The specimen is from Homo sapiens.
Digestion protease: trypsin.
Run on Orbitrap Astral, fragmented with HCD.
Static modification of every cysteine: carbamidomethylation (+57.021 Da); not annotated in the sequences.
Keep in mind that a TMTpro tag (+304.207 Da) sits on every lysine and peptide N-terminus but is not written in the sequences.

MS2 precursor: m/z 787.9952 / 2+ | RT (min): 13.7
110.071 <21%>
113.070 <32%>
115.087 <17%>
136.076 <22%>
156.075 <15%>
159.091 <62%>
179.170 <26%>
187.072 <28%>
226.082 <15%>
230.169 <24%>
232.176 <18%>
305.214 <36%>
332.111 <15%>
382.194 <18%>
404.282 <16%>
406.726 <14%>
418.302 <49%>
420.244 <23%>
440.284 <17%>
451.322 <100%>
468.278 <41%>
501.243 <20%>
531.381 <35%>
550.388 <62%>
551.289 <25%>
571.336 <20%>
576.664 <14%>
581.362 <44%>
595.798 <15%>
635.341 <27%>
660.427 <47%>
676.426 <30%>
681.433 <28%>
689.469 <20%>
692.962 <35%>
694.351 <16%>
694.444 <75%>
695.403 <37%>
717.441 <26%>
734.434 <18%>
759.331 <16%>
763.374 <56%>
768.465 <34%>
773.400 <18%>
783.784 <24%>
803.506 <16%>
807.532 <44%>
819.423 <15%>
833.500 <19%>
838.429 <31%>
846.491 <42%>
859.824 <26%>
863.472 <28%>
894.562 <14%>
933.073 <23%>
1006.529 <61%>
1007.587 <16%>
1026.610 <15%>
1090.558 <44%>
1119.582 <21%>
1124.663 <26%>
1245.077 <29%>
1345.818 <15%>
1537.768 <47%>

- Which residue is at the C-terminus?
  Lysine [K].

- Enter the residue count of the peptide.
  8 amino acid residues.

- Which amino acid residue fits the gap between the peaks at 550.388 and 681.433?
  They sit 131.045 apart, and that matches methionine (M) (residue mass 131.040).

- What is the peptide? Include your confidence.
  {"YLLLSMVK": "firm, 99%"}

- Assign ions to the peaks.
  451.322: y1 | 694.444: b3 | 550.388: y2 | 581.362: b2 | 807.532: b4 | 468.278: b1 | 305.214: cleaved tag | 768.465: y4 | 676.426: b3-H2O | 681.433: y3 | 1124.663: b7 | 136.076: Y immonium | 440.284: a1 | 1007.587: b6-H2O | 894.562: b5

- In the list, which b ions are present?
  b1, b2, b3, b4, b5 and b7.

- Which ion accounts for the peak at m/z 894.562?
  m/z 894.562 represents b5, namely the first 5 residues (YLLLS), charge 1+.